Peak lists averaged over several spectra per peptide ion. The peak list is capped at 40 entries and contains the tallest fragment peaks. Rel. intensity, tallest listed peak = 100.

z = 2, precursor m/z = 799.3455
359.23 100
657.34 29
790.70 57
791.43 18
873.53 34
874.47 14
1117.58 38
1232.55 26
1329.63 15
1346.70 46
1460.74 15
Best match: HNNDDESEQGLPSR
How sure: 0.99
Alternative assignments: nothing close
Modifications: none
Theoretical neutral mass: 1596.6764 Da
Cleavages seen: 7 of 13
Assigned peaks: 359.23: y3; 657.34: y6; 873.53: y8; 1117.58: y10; 1232.55: y11; 1346.70: y12; 1460.74: y13; 1329.63: y12-NH3; 790.70: parent-H2O 2+; 874.47: y8 M+1

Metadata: Derived from Zea mays. For these spectra the fragmentation method was HCD. Fragment tolerance: 0.5 m/z.